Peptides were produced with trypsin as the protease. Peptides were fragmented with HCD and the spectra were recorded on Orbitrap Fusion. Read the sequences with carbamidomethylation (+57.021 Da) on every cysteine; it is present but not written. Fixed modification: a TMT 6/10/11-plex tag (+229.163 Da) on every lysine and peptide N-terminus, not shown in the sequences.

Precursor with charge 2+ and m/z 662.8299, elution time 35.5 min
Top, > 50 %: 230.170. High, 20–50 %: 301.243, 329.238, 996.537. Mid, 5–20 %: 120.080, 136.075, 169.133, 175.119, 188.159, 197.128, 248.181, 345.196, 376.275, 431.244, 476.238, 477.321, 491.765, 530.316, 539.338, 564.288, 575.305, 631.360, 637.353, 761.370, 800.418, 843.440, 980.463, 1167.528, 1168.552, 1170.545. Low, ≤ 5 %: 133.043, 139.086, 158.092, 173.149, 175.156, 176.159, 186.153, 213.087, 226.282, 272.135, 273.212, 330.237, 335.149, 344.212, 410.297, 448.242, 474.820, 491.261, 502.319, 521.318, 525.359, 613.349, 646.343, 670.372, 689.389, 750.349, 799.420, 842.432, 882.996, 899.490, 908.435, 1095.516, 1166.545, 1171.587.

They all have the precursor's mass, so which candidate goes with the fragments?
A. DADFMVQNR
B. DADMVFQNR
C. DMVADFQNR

C: DMVADFQNR.

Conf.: 99%
Fragment annotation:
* 120.080 = imm(F)
* 158.092 = y1-17
* 175.119 = y1
* 230.170 = whole tag
* 272.135 = y2-17
* 345.196 = b1
* 448.242 = a2
* 476.238 = b2
* 564.288 = y4
* 575.305 = b3
* 646.343 = b4
* 750.349 = y6
* 761.370 = b5
* 908.435 = b6
* 980.463 = y8